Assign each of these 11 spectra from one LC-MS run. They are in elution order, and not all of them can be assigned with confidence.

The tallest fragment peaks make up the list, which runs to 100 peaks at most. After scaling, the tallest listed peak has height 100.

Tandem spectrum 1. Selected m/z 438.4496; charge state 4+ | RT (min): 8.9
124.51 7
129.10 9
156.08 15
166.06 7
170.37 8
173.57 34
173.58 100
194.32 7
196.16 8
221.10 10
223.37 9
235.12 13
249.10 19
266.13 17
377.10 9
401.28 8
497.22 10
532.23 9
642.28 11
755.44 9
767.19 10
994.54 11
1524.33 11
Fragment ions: no assignments
Top hit: no peptide assigned
Precursor neutral mass: 1749.769 Da

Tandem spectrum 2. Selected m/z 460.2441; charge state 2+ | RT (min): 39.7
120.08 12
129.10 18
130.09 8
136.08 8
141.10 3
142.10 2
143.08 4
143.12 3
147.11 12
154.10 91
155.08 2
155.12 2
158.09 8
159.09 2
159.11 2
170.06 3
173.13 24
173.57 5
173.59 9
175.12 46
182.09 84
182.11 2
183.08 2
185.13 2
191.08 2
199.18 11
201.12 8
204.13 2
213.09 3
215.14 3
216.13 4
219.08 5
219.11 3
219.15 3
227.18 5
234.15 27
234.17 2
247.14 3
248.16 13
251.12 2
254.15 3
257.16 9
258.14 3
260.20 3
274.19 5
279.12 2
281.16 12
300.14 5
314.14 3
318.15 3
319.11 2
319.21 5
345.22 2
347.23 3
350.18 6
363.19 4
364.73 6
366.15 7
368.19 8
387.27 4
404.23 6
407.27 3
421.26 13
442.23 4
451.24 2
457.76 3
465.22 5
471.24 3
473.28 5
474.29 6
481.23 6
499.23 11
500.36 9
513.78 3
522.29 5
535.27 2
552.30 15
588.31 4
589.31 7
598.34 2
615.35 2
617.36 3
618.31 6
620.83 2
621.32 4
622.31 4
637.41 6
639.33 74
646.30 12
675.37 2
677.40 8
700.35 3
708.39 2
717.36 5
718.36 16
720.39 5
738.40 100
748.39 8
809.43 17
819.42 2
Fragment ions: no assignments
Top hit: no peptide assigned
Precursor neutral mass: 918.474 Da

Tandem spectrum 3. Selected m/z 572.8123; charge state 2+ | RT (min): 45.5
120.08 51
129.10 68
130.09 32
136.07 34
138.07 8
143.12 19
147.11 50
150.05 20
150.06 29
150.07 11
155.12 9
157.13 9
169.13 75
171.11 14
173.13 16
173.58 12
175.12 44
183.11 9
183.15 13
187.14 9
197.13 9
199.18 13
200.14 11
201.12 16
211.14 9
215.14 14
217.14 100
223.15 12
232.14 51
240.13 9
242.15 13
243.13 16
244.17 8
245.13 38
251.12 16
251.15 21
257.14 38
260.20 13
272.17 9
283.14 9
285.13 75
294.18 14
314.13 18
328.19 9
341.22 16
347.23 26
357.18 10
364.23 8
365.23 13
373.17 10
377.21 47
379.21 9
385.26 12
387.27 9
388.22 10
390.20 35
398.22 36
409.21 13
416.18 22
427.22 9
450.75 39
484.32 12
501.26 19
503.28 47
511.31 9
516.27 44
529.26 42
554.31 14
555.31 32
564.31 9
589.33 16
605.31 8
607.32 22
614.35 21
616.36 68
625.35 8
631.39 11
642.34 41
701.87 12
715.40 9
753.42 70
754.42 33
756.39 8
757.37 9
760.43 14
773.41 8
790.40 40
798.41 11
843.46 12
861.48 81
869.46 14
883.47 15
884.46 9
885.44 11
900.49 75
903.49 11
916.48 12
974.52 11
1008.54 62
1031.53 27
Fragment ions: 120.08 is immonium F | 129.10 is y1-H2O | 130.09 is y1-NH3 | 147.11 is y1 | 217.14 is a2 | 245.13 is b2 | 341.22 is internal-LIN | 357.18 is internal-INE | 373.17 is y3-NH3 | 377.21 is y6++ | 390.20 is y3 | 398.22 is internal-FHL | 416.18 is internal-MFH | 450.75 is y7++ | 501.26 is a4 | 503.28 is y4 | 516.27 is y8++ | 529.26 is b4 | 614.35 is a5 | 616.36 is y5 | 642.34 is b5 | 753.42 is y6 | 869.46 is b7 | 900.49 is y7 | 1031.53 is y8
Top hit: IMFHLINEK
Estimated probability: 99%
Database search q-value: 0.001
Precursor neutral mass: 1143.610 Da

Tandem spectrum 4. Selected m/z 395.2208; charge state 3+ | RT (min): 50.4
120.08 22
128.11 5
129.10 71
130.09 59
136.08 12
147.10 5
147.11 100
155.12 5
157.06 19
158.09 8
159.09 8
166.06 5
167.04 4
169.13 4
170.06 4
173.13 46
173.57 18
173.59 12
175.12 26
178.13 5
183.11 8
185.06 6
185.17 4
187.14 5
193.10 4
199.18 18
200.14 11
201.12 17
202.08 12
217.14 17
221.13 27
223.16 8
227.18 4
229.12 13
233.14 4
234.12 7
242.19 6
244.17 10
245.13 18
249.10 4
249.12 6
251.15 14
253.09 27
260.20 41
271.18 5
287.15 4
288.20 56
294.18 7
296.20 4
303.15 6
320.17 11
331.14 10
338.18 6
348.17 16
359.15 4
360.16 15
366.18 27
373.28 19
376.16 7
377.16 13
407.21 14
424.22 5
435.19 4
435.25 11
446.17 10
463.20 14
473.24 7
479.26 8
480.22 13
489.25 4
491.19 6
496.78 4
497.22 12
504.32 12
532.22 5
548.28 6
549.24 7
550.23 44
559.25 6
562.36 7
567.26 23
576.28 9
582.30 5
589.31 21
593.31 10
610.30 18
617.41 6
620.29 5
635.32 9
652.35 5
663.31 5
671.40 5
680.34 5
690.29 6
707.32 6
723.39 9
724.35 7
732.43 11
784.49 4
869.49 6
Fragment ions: 129.10 is y1-H2O | 130.09 is y1-NH3 | 147.11 is y1 | 185.06 is b2-NH3 | 187.14 is y3++ | 202.08 is b2 | 242.19 is y2-H2O | 260.20 is y2 | 360.16 is internal-DIM | 366.18 is internal-LHD | 373.28 is y3 | 435.25 is y7++ | 473.24 is internal-DIML | 479.26 is internal-LHDI | 480.22 is internal-NLHD | 497.22 is internal-HDIM | 504.32 is y4 | 549.24 is b5-H2O | 550.23 is b5-NH3 | 567.26 is b5 | 617.41 is y5 | 663.31 is b6-NH3 | 680.34 is b6 | 732.43 is y6 | 869.49 is y7
Top hit: SNLHDIMLLK
Estimated probability: 99%
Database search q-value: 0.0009
Precursor neutral mass: 1182.641 Da

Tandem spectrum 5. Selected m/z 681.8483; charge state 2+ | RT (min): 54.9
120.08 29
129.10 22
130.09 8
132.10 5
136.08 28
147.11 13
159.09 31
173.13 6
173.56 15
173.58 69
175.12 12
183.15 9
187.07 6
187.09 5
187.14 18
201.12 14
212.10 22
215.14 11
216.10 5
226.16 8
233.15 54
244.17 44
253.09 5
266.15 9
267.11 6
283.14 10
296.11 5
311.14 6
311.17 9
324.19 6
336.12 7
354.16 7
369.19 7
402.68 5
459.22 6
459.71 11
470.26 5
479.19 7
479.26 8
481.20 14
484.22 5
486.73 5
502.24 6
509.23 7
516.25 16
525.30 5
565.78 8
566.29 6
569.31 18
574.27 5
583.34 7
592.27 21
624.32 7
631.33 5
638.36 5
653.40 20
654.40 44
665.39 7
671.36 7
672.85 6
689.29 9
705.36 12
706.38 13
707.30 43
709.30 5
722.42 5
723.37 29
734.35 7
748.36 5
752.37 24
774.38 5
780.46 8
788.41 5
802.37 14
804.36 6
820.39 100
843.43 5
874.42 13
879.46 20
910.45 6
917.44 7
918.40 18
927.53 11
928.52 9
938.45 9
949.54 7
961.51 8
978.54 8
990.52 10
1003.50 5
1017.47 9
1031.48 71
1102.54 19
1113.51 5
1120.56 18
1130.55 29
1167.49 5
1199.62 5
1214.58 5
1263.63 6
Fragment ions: 132.10 is y1 | 183.15 is a2 | 215.14 is y2-H2O | 233.15 is y2 | 311.17 is internal-PNV | 459.22 is b8++ | 479.19 is internal-PEHD | 481.20 is internal-HDLD | 516.25 is b9++ | 565.78 is b10++ | 574.27 is b5-H2O | 592.27 is b5 | 672.85 is precursor-H2O++ | 705.36 is b6 | 707.30 is internal-PEHDLD | 802.37 is b7-H2O | 820.39 is b7 | 917.44 is b8 | 1031.48 is b9 | 1130.55 is b10 | 1214.58 is b11-NH3
Top hit: IPEHDLDPNVTI
Estimated probability: 99%
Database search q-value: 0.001
Precursor neutral mass: 1361.682 Da

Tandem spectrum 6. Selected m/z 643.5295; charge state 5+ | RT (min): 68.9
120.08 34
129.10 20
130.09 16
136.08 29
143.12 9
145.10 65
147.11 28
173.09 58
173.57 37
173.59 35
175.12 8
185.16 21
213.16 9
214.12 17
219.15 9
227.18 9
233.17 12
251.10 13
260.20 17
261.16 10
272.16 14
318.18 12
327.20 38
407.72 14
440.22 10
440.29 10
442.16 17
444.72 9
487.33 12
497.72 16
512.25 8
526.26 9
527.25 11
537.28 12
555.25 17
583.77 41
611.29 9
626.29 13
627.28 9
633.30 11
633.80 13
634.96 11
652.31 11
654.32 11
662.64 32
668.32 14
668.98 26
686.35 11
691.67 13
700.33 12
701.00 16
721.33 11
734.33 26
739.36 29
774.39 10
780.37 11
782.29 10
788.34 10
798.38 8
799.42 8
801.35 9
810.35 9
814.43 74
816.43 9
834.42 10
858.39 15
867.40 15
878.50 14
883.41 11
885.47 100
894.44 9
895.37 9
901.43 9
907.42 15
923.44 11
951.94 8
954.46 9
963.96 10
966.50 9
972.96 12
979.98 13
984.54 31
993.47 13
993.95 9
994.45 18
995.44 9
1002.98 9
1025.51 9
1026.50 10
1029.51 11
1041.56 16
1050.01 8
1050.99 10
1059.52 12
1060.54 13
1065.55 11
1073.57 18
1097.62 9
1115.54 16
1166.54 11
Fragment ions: 129.10 is y1-H2O | 130.09 is y1-NH3 | 136.08 is immonium Y | 145.10 is a2 | 147.11 is y1 | 173.09 is b2 | 185.16 is internal-VI-CO | 213.16 is internal-VI | 227.18 is internal-LI | 260.20 is y2 | 272.16 is b3 | 407.72 is y7++ | 440.22 is internal-T(-h2o)ENL | 442.16 is internal-DT(-h2o)EN | 444.72 is b8++ | 487.33 is y4 | 526.26 is b9++ | 583.77 is b10++ | 633.30 is b11++ | 633.80 is b11++ isotope | 634.96 is b17+++ | 734.33 is b13++ | 774.39 is b7 | 814.43 is y7 | 883.41 is b16++ | 885.47 is y8 | 951.94 is b17++ | 966.50 is y18-NH3++ | 984.54 is y9 | 993.47 is b18-H2O++ | 993.95 is b18-NH3++ | 994.45 is b18-NH3++ isotope | 1050.01 is b19-H2O++ | 1073.57 is y20-NH3++ | 1097.62 is y10 | 1115.54 is b20++ | 1166.54 is b10
Top hit: TAVIDHHNYDVSDLGQHTLIVADT(-h2o)ENLLK
Estimated probability: 40%
Next best: TAVIDHHNYDVSDLGQHTLIVAD(-h2o)TENLLK 30%; TAVIDHHNYDVSDLGQHTLIVADTE(-h2o)NLLK 15%
Precursor neutral mass: 3212.611 Da

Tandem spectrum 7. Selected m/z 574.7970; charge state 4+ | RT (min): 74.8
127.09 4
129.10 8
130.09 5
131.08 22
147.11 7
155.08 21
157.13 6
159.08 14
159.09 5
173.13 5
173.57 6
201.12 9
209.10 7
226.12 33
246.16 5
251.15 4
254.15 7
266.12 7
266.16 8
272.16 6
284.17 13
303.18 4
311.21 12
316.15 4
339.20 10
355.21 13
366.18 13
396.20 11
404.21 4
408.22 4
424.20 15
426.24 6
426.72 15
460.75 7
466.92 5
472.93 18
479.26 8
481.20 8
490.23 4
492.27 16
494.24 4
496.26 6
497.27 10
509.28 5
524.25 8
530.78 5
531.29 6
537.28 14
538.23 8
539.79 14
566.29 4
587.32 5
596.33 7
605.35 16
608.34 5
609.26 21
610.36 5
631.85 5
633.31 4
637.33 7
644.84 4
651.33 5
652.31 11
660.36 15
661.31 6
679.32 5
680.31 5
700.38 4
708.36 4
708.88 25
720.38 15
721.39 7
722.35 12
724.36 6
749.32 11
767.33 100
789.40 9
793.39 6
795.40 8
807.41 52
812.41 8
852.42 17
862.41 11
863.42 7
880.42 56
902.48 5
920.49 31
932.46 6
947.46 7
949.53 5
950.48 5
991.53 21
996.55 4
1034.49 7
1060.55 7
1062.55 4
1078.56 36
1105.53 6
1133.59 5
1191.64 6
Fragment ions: 127.09 is internal-PG-CO | 129.10 is y1-H2O | 130.09 is y1-NH3 | 131.08 is a2 | 147.11 is y1 | 155.08 is internal-PG | 159.08 is b2 | 173.13 is internal-LS-CO | 201.12 is internal-LS | 209.10 is internal-HA | 226.12 is internal-PGA | 251.15 is internal-HL | 254.15 is internal-ALS-H2O | 266.12 is internal-AGH | 266.16 is y2-H2O | 272.16 is internal-ALS | 284.17 is y2 | 303.18 is y5++ | 316.15 is internal-LSD | 339.20 is internal-LPGA | 355.21 is y3 | 366.18 is internal-HLD | 396.20 is a5 | 404.21 is y7++ | 424.20 is b5 | 426.24 is internal-PGALS | 460.75 is y8++ | 472.93 is y14+++ | 481.20 is internal-HLDD | 492.27 is y4 | 496.26 is y9++ | 497.27 is internal-PGALSA | 509.28 is a6 | 530.78 is y10-H2O++ | 537.28 is b6 | 539.79 is y10++ | 587.32 is y11-H2O++ | 596.33 is y11++ | 605.35 is y5 | 631.85 is y12++ | 652.31 is b7 | 660.36 is y13++ | 700.38 is y14-NH3++ | 708.88 is y14++ | 720.38 is y6 | 749.32 is b8-H2O | 767.33 is b8 | 789.40 is y7-H2O | 807.41 is y7 | 852.42 is a9 | 862.41 is b9-H2O | 880.42 is b9 | 902.48 is y8-H2O | 920.49 is y8 | 991.53 is y9 | 1034.49 is b11 | 1060.55 is y10-H2O | 1078.56 is y10 | 1105.53 is b12 | 1191.64 is y11
Top hit: SAAGHLDDLPGALSALSDLHAHK
Estimated probability: 99%
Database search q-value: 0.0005
Precursor neutral mass: 2295.159 Da

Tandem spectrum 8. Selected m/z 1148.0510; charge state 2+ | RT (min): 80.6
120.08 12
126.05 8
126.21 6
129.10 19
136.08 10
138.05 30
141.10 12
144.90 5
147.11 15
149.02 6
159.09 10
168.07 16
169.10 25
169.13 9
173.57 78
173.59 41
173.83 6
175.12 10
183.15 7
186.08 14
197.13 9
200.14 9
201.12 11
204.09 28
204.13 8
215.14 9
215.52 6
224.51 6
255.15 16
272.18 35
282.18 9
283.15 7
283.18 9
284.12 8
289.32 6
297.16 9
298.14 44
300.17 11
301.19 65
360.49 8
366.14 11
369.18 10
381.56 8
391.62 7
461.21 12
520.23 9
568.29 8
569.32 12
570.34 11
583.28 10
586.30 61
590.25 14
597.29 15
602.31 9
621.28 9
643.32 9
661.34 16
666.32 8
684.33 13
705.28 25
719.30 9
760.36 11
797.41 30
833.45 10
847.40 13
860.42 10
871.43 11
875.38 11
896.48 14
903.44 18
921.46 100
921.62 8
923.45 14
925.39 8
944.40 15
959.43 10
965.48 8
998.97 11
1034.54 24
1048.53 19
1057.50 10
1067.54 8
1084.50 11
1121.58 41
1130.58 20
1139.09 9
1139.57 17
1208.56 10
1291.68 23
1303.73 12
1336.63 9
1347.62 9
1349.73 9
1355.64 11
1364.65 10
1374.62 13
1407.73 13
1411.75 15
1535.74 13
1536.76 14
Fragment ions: 129.10 is y1-H2O | 136.08 is immonium Y | 147.11 is y1 | 159.09 is immonium W | 204.13 is y2 | 272.18 is a2 | 282.18 is internal-LPA | 283.18 is y3-H2O | 298.14 is internal-PAE | 300.17 is b2 | 301.19 is y3 | 461.21 is internal-PAEY | 586.30 is y5-H2O | 590.25 is internal-PAEYE | 597.29 is b5 | 643.32 is y6-H2O | 661.34 is y6 | 705.28 is internal-PAEYED | 760.36 is b6 | 903.44 is y8-H2O | 921.46 is y8 | 1034.54 is y9 | 1121.58 is y10 | 1291.68 is y12 | 1535.74 is y14
Top hit: WLPAEYEDGLSLPYGW(ox)TPGK
Estimated probability: 70%
Next best: another sequence or form 30%
Precursor neutral mass: 2294.087 Da

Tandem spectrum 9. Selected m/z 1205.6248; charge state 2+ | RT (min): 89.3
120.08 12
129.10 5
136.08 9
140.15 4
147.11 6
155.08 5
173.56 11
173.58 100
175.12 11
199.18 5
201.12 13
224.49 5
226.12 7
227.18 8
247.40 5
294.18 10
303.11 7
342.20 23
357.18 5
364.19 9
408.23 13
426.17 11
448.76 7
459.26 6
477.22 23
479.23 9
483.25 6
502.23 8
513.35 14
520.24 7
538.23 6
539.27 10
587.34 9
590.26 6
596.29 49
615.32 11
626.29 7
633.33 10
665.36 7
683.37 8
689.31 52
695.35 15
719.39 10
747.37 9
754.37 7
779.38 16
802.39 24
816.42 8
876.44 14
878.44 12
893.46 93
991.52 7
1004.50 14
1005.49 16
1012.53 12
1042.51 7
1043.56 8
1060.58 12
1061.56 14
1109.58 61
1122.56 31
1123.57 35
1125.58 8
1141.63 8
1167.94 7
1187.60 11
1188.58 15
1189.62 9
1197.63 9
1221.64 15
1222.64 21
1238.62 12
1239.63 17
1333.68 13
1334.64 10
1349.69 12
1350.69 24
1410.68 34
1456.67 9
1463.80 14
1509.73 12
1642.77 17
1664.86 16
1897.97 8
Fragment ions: 120.08 is immonium F | 129.10 is y1-H2O | 147.11 is y1 | 199.18 is a2 | 227.18 is b2 | 294.18 is y2 | 303.11 is internal-GMN | 342.20 is b3 | 357.18 is internal-N(deam)LQ | 408.23 is y3 | 539.27 is y4 | 596.29 is y5 | 615.32 is b6-H2O | 633.33 is b6 | 695.35 is y6 | 779.38 is y7-NH3 | 876.44 is y8-NH3 | 893.46 is y8 | 1004.50 is y9-NH3 | 1061.56 is b10 | 1122.56 is y10 | 1123.57 is y10 isotope | 1189.62 is b11 | 1221.64 is y11 | 1222.64 is y11 isotope | 1349.69 is y12 | 1664.86 is y15
Top hit: LLDFGSLSN(deam)LQVTQPTVGMNFK
Estimated probability: 65%
Next best: LLDFGSLSNLQVTQPTVGMNFK picked at isotope +1 15%; LLDFGSLSNLQ(deam)VTQPTVGMNFK 10%; another sequence or form 10%
Precursor neutral mass: 2409.235 Da

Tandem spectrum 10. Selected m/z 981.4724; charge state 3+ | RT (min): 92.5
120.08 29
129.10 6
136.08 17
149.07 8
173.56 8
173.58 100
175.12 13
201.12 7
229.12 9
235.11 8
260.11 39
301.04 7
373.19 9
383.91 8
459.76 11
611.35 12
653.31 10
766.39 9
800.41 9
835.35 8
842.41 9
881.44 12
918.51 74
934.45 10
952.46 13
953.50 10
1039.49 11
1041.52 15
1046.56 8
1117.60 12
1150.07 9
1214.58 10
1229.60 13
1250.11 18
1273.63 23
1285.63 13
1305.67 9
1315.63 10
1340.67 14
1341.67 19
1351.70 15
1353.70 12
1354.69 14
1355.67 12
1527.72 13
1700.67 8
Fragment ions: 120.08 is immonium F | 129.10 is y1-H2O | 260.11 is b2 | 373.19 is b3 | 653.31 is y5 | 766.39 is y6 | 881.44 is y7 | 934.45 is y8-H2O | 952.46 is y8 | 1039.49 is y9 | 1150.07 is y20++ | 1214.58 is y21++ | 1250.11 is y22++ | 1285.63 is y23++ | 1340.67 is y12 | 1341.67 is y12 isotope
Top hit: MQLAAESLQ(deam)EADKWSTLSADIEETFK
Estimated probability: 60%
Next best: another sequence or form 40%
Precursor neutral mass: 2941.395 Da

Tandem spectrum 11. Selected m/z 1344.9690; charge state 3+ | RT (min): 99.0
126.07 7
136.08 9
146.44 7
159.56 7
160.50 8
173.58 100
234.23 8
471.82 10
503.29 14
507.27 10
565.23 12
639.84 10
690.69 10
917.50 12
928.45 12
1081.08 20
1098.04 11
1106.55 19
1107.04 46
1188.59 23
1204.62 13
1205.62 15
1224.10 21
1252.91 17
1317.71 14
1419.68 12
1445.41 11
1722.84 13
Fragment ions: no assignments
Top hit: no reliable match
Precursor neutral mass: 4031.885 Da

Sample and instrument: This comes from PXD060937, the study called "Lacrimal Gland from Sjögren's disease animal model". The sample material stems from Mus musculus. Lacrimal glands lysed in 8 M urea buffer, sonicated; 200 µg protein digested with trypsin/Lys-C on S-Trap; nanoLC (C18, 120 min gradient) on Orbitrap Fusion, DDA top-20 HCD, label-free quantitation. Conditions of this sample: material: lacrimal gland; strain: BALB/c; health: healthy control; time: 38 weeks of age; extract: urea lysate, S-Trap tryptic digest. Enzymatic digestion was performed using trypsin. Which instrument and fragmentation? Orbitrap Fusion ETD and HCD.